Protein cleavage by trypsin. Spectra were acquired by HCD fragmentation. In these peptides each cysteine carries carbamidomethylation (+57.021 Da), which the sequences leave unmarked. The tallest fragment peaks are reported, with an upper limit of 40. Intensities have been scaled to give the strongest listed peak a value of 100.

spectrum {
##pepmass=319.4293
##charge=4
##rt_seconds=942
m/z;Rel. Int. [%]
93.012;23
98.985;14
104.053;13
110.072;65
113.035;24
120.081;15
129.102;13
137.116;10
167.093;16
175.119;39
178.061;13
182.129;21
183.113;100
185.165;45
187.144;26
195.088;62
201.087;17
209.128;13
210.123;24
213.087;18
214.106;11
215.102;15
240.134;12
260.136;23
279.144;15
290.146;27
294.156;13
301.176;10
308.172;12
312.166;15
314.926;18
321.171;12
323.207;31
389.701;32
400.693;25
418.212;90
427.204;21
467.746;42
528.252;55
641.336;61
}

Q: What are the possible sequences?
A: QVLVGHLTHDR, high, 99%

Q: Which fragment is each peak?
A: 175.12 (y1), 290.15 (y2), 427.20 (y3), 214.11 (y3++), 528.25 (y4), 641.34 (y5), 321.17 (y5++), 389.70 (y6++), 260.14 (y6+++), 418.21 (y7++), 279.14 (y7+++), 467.75 (y8++), 312.17 (y8+++), 210.12 (b2-H2O), 323.21 (b3-H2O), 314.93 (parent-H2O++++), 167.09 (int(GH-CO)), 195.09 (int(GH)), 294.16 (int(VGH)), 308.17 (int(GHL)), 110.07 (imm H)

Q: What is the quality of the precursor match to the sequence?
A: The computed m/z is 319.4296; the error is therefore -0.8 ppm.